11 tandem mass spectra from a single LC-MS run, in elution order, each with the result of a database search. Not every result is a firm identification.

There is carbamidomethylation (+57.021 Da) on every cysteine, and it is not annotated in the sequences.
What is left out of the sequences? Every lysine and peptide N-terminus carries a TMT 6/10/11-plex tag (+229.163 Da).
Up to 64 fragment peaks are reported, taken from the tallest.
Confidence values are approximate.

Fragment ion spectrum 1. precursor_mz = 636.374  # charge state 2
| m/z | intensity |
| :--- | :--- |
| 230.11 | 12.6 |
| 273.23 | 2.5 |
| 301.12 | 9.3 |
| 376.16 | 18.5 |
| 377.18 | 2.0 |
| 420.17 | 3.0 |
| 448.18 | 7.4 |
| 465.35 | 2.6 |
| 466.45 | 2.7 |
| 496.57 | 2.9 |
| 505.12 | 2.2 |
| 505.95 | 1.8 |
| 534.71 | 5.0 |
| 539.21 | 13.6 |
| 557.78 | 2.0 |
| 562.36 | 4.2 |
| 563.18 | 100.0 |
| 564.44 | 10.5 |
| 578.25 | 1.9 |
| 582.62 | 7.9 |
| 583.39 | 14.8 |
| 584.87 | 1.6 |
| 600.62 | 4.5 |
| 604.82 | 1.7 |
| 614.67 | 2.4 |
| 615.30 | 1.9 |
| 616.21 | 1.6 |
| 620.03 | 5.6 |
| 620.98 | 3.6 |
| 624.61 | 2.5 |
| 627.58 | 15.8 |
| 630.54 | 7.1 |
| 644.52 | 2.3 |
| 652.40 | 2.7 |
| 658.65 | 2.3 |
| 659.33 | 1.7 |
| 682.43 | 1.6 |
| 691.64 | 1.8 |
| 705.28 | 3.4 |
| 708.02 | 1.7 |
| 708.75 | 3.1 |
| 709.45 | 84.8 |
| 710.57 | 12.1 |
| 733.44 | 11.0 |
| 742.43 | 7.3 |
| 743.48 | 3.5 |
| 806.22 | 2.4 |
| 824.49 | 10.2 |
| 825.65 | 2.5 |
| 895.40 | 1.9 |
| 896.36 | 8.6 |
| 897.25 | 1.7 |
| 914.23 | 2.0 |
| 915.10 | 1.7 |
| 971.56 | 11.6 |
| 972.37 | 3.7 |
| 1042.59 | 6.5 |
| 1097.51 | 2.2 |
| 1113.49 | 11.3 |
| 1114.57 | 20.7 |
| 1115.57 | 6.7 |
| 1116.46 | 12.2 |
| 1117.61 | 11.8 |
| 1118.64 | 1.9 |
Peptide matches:
1. AFDGLYK, probability 99%
Calculated mass: 1270.7327 Da; Protein match: Semaphorin-4B (Sema4b, Q62179); Stretches of unproven order: none
Assignments:
m/z 273.23: a1
m/z 301.12: b1
m/z 376.16: y1
m/z 377.18: y1 isotope
m/z 420.17: a2
m/z 448.18: b2
m/z 539.21: y2
m/z 563.18: b3
m/z 627.58: precursor-H2O²⁺
m/z 652.40: y3
m/z 709.45: y4
m/z 710.57: y4 isotope
m/z 733.44: b5
m/z 824.49: y5
m/z 825.65: y5 isotope
m/z 896.36: b6
m/z 897.25: b6 isotope
m/z 971.56: y6
m/z 972.37: y6 isotope

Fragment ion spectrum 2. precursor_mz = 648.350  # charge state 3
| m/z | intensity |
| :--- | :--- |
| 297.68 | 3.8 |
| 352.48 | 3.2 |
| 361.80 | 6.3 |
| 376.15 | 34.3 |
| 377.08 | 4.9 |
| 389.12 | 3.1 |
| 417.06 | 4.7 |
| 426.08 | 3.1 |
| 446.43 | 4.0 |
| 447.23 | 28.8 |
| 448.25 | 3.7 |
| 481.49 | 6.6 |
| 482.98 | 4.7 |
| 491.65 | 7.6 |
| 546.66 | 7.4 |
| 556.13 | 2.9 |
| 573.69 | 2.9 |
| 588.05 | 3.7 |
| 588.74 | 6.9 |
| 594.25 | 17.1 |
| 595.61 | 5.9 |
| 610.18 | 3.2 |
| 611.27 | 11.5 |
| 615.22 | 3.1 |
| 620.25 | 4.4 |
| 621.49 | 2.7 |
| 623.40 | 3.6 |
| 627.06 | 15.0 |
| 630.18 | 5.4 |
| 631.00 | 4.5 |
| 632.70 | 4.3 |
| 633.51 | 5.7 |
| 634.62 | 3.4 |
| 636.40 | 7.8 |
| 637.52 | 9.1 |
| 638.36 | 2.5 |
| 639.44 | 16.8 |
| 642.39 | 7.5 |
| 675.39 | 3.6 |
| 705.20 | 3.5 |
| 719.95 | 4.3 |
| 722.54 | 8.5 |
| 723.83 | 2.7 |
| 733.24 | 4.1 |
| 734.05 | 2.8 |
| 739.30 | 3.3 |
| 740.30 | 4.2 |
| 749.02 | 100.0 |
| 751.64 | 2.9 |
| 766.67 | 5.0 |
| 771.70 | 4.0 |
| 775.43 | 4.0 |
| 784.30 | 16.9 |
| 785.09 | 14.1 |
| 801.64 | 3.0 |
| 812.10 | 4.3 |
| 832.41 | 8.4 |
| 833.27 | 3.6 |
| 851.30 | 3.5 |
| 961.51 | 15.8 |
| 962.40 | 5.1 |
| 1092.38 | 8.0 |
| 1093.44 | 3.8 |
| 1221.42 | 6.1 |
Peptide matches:
1. LLYNVEMEQM(ox)AK, probability 99%
Calculated mass: 1942.0310 Da; Protein match: Brefeldin A-inhibited guanine nucleotide-exchange protein 2 (Arfgef2, A2A5R2); Stretches of unproven order: L1-V5
Assignments:
m/z 376.15: y1
m/z 377.08: y1 isotope
m/z 447.23: y2
m/z 448.25: y2 isotope
m/z 491.65: y6²⁺
m/z 556.13: y7²⁺
m/z 594.25: y3
m/z 611.27: b8²⁺
m/z 675.39: b9²⁺
m/z 749.02: b10²⁺
m/z 784.30: b11²⁺
m/z 832.41: b5
m/z 851.30: y5
m/z 961.51: b6
m/z 962.40: b6 isotope

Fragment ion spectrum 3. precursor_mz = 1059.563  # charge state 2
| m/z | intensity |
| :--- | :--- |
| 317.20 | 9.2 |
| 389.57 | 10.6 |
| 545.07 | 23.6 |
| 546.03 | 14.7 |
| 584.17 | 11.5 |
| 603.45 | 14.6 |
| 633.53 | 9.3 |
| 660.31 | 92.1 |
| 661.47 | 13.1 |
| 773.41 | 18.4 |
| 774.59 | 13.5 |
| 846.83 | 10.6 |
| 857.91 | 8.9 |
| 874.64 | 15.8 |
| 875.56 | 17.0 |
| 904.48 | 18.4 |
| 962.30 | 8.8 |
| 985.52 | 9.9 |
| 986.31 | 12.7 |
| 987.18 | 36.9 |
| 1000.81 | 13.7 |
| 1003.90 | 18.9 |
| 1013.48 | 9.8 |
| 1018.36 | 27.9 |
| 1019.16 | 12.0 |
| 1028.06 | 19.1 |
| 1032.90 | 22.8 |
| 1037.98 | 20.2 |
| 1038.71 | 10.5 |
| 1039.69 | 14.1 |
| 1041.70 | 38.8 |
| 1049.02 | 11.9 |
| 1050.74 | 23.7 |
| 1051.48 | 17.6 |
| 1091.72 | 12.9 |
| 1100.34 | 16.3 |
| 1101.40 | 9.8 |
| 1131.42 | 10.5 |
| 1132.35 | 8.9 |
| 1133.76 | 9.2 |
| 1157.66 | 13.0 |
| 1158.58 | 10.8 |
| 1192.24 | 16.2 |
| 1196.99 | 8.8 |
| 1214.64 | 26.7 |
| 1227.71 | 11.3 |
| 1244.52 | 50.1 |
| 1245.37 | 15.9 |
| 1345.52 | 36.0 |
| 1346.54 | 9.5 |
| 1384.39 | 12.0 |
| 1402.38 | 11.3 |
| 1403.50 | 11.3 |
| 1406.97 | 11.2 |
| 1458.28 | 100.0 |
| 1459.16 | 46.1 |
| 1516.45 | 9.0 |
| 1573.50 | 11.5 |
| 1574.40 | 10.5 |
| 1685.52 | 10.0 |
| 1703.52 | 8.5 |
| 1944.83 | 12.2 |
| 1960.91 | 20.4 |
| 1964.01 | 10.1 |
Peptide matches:
1. SVEDLTSGPVGLTSIEER, probability 99%
Calculated mass: 2117.1055 Da; Stretches of unproven order: V2-E3, P9-V10, G11-R18
Assignments:
m/z 317.20: b1
m/z 545.07: b3
m/z 660.31: b4
m/z 661.47: b4 isotope
m/z 773.41: b5
m/z 874.64: b6
m/z 904.48: y8
m/z 985.52: y9-H2O
m/z 1018.36: b8
m/z 1019.16: b8 isotope
m/z 1050.74: precursor-H2O²⁺
m/z 1100.34: y10
m/z 1101.40: y10 isotope
m/z 1157.66: y11
m/z 1158.58: y11 isotope
m/z 1214.64: b10
m/z 1244.52: y12
m/z 1245.37: y12 isotope
m/z 1345.52: y13
m/z 1346.54: y13 isotope
m/z 1573.50: y15
m/z 1574.40: y15 isotope

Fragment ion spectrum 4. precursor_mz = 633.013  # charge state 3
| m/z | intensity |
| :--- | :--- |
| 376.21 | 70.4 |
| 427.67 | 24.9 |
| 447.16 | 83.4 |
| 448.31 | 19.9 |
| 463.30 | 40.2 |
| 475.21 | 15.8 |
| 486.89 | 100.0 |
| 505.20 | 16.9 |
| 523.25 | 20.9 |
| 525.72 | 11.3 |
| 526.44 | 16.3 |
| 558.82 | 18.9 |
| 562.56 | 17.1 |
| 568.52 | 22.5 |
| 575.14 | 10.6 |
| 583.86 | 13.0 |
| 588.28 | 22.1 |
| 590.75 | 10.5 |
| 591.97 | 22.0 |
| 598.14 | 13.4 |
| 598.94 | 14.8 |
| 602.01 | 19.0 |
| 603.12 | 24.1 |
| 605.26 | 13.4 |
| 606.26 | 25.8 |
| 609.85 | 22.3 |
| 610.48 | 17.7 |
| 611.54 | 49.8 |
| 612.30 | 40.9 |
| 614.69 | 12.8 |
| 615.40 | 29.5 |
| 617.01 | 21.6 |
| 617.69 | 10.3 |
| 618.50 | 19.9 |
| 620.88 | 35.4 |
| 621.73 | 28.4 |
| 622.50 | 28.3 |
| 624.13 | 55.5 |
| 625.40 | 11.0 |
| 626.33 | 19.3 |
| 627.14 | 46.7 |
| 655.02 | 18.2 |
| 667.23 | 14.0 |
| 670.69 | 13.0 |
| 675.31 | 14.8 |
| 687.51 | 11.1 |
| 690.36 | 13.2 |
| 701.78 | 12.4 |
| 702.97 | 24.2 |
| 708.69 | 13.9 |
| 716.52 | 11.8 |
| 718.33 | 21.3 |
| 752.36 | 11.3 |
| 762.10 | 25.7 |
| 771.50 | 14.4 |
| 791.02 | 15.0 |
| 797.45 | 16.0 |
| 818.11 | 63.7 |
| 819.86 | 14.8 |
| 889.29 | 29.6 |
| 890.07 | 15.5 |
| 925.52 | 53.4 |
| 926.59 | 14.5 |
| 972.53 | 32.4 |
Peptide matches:
1. EPLDLGAPISSLDGQR, probability 90%
Calculated mass: 1896.0155 Da; Stretches of unproven order: E1-L5, G6-A7, P8-I9, D13-R16
Assignments:
m/z 475.21: y4
m/z 486.89: y9²⁺
m/z 568.52: b9²⁺
m/z 588.28: y5
m/z 627.14: precursor-H2O³⁺
m/z 675.31: y6
m/z 797.45: b5
m/z 925.52: b7
m/z 926.59: b7 isotope
m/z 972.53: y9

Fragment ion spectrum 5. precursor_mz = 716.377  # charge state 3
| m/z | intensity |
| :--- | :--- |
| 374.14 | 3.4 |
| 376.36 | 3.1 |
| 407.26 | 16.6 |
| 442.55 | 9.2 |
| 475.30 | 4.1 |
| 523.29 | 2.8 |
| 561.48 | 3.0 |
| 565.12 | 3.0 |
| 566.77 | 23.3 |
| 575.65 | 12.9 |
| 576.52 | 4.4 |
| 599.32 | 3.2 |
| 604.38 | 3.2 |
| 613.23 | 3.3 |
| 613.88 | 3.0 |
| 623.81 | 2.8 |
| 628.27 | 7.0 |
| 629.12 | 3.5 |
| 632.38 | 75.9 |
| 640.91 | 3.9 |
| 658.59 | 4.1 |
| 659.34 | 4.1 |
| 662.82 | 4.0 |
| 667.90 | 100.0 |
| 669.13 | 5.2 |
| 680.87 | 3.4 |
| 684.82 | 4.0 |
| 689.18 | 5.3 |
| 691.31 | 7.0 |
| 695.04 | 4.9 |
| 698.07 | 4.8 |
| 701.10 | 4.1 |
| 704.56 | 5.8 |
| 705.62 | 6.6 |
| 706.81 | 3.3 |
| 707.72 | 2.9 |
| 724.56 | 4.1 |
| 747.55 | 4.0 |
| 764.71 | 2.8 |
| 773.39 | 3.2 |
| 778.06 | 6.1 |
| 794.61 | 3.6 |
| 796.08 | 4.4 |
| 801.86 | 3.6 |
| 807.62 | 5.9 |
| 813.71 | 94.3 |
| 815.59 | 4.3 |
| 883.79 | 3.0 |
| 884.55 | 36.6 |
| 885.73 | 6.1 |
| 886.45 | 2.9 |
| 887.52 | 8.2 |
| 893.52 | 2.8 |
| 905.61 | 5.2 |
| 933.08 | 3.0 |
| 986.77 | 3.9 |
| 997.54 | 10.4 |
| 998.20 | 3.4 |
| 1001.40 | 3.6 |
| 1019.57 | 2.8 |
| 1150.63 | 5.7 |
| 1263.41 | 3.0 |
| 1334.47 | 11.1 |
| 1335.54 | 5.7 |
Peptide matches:
1. VLDASGCSMLAPLQTGAAR, probability 99%
Calculated mass: 2146.1077 Da; Stretches of unproven order: V1-D3, A4-S8, P12-Q14, G16-R19
Assignments:
m/z 374.14: y4
m/z 407.26: y8²⁺
m/z 442.55: b2 or y9²⁺
m/z 475.30: y5
m/z 566.77: b9-H2O²⁺
m/z 575.65: b9²⁺
m/z 632.38: b10²⁺
m/z 667.90: b11²⁺
m/z 796.08: y16²⁺
m/z 813.71: y8
m/z 884.55: y9
m/z 885.73: y9 isotope
m/z 887.52: b15²⁺
m/z 997.54: y10
m/z 1019.57: b8
m/z 1150.63: b9
m/z 1334.47: b11
m/z 1335.54: b11 isotope

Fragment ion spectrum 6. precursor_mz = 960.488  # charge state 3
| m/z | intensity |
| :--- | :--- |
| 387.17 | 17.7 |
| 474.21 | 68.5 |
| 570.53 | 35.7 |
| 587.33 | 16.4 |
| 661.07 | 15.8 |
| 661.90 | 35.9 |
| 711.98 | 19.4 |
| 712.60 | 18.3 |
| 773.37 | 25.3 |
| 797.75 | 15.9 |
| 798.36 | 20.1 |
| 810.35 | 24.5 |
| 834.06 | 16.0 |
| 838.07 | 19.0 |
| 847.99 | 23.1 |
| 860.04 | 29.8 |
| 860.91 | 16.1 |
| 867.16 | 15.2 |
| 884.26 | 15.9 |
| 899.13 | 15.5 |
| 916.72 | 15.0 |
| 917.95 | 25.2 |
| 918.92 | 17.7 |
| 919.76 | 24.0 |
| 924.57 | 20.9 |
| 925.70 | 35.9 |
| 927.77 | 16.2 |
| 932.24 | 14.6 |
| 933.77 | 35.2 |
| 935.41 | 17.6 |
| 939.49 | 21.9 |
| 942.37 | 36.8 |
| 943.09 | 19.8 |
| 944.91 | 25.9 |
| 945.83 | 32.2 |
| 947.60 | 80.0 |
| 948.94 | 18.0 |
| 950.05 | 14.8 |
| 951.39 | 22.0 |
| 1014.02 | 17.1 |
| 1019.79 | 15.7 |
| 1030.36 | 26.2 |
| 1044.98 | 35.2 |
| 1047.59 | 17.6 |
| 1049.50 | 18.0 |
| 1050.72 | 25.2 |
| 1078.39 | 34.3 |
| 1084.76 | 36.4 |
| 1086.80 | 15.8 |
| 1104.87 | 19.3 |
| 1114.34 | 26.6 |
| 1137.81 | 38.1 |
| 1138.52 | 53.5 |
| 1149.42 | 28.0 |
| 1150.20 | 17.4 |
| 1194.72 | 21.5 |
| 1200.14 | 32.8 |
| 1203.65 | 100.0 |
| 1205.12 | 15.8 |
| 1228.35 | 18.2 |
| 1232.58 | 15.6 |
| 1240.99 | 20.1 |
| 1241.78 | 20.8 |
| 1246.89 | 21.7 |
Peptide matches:
1. ITTQSPLNQSSM(ox)NAMGSLSVLSPDR, probability 80%
2. ITTQSPLNQSSMNAM(ox)GSLSVLSPDR, probability 5%
Protein match: Stalled ribosome sensor GCN1 (Gcn1, E9PVA8)
Assignments for the first candidate:
m/z 387.17: y3
m/z 474.21: y4
m/z 587.33: y5
m/z 773.37: y7
m/z 860.04: b14²⁺
m/z 925.70: b15²⁺
m/z 1030.36: y10
m/z 1044.98: b18-H2O²⁺
m/z 1084.76: b8
m/z 1194.72: b9-H2O or b21-H2O²⁺
m/z 1203.65: b21²⁺
m/z 1232.58: y12

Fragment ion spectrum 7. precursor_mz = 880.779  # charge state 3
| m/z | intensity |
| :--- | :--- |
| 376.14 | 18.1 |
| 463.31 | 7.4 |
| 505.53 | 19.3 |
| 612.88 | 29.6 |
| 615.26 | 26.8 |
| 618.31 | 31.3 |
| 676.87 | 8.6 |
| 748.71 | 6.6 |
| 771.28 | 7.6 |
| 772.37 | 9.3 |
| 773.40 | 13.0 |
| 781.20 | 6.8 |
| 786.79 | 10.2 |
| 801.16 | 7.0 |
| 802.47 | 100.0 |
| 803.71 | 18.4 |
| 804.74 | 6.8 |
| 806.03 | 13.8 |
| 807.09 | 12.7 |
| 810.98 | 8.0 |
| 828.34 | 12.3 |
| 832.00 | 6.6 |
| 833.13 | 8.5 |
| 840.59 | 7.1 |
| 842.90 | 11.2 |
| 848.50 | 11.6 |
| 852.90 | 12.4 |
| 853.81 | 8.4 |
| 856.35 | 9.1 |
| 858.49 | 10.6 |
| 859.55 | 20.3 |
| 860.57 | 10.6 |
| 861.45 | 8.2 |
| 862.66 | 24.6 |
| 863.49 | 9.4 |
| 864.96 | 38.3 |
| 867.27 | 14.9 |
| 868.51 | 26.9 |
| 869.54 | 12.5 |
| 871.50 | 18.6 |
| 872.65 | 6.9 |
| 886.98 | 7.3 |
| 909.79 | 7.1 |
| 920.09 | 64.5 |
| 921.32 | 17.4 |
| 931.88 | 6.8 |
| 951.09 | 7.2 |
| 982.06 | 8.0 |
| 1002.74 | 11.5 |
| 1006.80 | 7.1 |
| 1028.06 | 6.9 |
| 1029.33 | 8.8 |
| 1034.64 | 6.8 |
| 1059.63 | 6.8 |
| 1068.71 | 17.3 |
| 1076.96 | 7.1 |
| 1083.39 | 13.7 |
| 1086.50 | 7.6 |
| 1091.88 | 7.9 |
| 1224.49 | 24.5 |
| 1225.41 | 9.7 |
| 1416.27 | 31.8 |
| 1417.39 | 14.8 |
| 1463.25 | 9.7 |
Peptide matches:
1. EGMVGVPMEEQPVCSYLEK, probability 99%
Calculated mass: 2639.3051 Da; Protein match: ATPase PAAT (Paat, Q9D2Q3); Stretches of unproven order: E1-V6, P12-C14
Assignments:
m/z 376.14: y1
m/z 612.88: y8²⁺
m/z 618.31: y3
m/z 676.87: y9²⁺
m/z 781.20: y4
m/z 802.47: b6
m/z 806.03: y11²⁺
m/z 868.51: y5
m/z 869.54: y5 isotope
m/z 871.50: y12²⁺
m/z 886.98: b14²⁺
m/z 920.09: y13²⁺
m/z 1059.63: b17-H2O²⁺
m/z 1068.71: b17²⁺
m/z 1224.49: y8
m/z 1225.41: y8 isotope

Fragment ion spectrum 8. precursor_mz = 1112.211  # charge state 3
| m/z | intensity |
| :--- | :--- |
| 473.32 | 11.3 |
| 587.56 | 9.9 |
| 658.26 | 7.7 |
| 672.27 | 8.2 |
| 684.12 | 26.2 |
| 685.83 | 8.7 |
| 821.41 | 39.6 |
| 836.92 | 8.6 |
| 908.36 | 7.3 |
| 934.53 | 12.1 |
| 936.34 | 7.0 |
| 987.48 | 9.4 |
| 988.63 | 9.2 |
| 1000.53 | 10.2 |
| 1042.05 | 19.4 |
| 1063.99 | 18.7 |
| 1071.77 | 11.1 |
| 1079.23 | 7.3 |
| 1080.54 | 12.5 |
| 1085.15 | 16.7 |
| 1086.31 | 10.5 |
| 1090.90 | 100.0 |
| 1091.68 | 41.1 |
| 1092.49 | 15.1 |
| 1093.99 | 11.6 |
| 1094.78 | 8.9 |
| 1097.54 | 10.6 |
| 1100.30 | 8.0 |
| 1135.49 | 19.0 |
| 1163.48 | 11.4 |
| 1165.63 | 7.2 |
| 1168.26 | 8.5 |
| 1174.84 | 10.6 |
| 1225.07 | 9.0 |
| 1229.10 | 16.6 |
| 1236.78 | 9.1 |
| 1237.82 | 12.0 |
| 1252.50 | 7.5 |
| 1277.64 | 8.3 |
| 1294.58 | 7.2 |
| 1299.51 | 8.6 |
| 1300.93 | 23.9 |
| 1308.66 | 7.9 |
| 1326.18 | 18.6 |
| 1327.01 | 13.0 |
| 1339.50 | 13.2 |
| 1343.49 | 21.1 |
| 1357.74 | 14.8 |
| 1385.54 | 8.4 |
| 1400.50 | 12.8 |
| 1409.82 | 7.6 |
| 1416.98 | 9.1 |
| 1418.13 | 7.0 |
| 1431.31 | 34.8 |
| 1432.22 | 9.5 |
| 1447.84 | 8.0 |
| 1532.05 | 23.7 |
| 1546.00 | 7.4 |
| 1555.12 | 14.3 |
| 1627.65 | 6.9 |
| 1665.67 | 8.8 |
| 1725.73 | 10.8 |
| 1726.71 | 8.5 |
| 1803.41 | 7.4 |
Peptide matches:
1. GMNLLGGDENLGPEVGM(ox)QETLLHPGEEPR, probability 90%
Calculated mass: 3333.6172 Da; Protein match: Protein SON (Son, Q9QX47); Stretches of unproven order: G1-D8, E9-L11, P13-V15, G16-Q18, T20-L22, P24-E27, P28-R29
Assignments:
m/z 672.27: b11²⁺
m/z 684.12: y6
m/z 821.41: y7
m/z 987.48: b8 or y18-H2O²⁺
m/z 1093.99: b19²⁺
m/z 1135.49: b20-H2O²⁺
m/z 1165.63: y21-H2O²⁺
m/z 1174.84: y21²⁺
m/z 1277.64: y11
m/z 1326.18: b23²⁺
m/z 1343.49: b11
m/z 1400.50: b12
m/z 1532.05: b27²⁺
m/z 1725.73: b15
m/z 1726.71: b15 isotope

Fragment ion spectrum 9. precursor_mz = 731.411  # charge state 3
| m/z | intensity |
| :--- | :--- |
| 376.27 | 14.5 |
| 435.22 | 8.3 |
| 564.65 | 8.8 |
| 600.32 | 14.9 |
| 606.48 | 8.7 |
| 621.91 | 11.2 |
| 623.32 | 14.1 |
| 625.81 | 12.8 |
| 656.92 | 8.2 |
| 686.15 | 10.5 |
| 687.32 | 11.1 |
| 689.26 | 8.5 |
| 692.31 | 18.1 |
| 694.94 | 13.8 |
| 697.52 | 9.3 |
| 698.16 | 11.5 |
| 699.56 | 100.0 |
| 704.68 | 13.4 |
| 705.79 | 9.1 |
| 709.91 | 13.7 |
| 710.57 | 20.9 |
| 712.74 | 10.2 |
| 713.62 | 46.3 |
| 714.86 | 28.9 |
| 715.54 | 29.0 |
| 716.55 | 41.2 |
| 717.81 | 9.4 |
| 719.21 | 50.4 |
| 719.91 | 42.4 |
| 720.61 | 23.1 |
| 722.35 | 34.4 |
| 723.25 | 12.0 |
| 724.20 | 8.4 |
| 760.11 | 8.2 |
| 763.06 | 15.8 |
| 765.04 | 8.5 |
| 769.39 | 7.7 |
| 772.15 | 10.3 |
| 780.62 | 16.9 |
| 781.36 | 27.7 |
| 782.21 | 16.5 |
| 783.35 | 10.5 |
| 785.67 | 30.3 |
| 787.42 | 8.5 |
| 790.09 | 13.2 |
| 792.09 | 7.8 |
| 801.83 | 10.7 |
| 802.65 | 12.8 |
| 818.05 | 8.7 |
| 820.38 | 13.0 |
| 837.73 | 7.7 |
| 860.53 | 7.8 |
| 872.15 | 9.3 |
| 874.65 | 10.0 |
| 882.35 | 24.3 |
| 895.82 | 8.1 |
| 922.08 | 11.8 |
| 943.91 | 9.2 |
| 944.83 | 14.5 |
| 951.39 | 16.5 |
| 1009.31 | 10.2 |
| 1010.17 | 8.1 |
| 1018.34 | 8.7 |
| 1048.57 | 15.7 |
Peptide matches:
1. TVVAPSTEGGLNLTSTFLR, probability 90%
Calculated mass: 2191.2051 Da; Protein match: Prostaglandin-H2 D-isomerase (Ptgds, O09114); Stretches of unproven order: T1-A4, S6-L11, L13-T14, S15-T16, F17-R19
Assignments:
m/z 435.22: y3
m/z 600.32: b4
m/z 623.32: y5
m/z 697.52: b5
m/z 785.67: b14²⁺
m/z 837.73: y7
m/z 951.39: y8

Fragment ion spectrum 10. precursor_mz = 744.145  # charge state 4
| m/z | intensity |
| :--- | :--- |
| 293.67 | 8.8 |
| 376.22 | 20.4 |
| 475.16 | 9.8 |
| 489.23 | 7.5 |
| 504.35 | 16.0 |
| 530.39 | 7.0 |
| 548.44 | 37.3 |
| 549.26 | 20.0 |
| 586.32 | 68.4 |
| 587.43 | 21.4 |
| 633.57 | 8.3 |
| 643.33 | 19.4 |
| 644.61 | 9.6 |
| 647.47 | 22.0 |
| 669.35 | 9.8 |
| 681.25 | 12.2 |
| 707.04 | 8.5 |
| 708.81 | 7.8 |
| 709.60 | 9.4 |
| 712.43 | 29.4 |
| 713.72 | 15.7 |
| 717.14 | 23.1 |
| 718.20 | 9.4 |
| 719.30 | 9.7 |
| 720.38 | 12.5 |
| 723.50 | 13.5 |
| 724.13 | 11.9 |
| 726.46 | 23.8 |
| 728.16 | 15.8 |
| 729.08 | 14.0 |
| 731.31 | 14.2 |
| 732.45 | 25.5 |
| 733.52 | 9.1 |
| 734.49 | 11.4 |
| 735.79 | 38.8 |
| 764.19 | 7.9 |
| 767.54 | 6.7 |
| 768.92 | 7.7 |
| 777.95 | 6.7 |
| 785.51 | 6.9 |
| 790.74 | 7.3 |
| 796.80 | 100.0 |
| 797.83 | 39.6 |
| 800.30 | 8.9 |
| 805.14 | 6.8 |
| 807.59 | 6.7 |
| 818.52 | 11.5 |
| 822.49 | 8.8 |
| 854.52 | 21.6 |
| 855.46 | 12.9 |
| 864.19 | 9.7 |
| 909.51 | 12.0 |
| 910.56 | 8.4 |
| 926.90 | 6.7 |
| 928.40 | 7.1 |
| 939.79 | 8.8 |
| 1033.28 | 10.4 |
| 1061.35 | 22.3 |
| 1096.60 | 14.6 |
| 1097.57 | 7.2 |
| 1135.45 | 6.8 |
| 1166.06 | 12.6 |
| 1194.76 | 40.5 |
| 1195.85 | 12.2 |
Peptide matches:
1. HLGQTSNYYWIDPDGSGPLGPLK, probability 90%
Calculated mass: 2972.5438 Da; Stretches of unproven order: H1-I11, P13-L19
Assignments:
m/z 293.67: y3²⁺
m/z 376.22: y1
m/z 489.23: y2
m/z 586.32: y3
m/z 587.43: y3 isotope
m/z 643.33: y4
m/z 796.80: b11²⁺
m/z 854.52: b12²⁺
m/z 1061.35: y17²⁺ or b17²⁺
m/z 1166.06: b19²⁺
m/z 1194.76: b20²⁺

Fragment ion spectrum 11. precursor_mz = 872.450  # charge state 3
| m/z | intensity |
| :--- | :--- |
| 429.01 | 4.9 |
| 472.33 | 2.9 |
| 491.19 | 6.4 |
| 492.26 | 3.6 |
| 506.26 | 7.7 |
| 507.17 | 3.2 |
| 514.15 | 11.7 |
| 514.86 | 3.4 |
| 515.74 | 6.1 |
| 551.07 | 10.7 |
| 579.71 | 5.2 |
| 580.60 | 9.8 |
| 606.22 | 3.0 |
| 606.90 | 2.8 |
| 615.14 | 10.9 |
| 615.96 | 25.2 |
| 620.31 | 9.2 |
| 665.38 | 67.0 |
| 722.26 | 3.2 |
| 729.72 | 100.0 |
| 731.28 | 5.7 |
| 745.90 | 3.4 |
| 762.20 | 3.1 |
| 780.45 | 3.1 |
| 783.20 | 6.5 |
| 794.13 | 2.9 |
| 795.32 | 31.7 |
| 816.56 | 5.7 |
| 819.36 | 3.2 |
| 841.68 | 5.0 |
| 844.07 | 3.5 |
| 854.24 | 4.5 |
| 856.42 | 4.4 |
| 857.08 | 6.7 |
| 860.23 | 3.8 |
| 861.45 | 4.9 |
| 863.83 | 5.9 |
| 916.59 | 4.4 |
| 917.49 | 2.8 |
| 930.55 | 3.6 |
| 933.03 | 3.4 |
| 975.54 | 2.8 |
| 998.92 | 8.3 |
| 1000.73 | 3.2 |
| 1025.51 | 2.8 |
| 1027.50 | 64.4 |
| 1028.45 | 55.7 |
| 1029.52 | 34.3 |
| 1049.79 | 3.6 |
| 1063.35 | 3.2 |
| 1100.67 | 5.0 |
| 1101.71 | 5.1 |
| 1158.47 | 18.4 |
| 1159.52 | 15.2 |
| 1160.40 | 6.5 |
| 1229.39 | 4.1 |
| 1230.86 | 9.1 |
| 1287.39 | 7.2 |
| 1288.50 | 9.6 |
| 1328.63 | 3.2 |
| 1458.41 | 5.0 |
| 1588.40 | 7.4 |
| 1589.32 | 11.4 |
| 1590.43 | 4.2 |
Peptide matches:
1. LEGAGSATIAEVEMPFYEDK, probability 99%
Calculated mass: 2614.3242 Da; Protein match: Microtubule-associated protein 2 (Map2, P20357); Stretches of unproven order: L1-E2, G3-T8, I9-A10, D19-K20
Assignments:
m/z 472.33: b2
m/z 491.19: y2
m/z 514.15: y6²⁺
m/z 551.07: b10²⁺
m/z 579.71: y7²⁺
m/z 615.14: b11²⁺
m/z 620.31: y3
m/z 729.72: b13²⁺
m/z 783.20: y4
m/z 795.32: b14²⁺
m/z 916.59: b8
m/z 917.49: b8 isotope
m/z 930.55: y5
m/z 998.92: b17²⁺
m/z 1027.50: y6
m/z 1100.67: b10
m/z 1158.47: y7
m/z 1159.52: y7 isotope
m/z 1287.39: y8
m/z 1328.63: b12

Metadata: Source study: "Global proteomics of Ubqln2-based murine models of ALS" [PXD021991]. Species in the dataset: Homo sapiens and Mus musculus. Sample details: material: hippocampus; tmt channels: Ubqln2 knockout and wild type littermates mixed; method: TMT10-plex SPS-MS3, Orbitrap Fusion; fraction: 1. The protease used was trypsin. The fragments were produced by CID. Fragment m/z values are accurate only to about 0.5.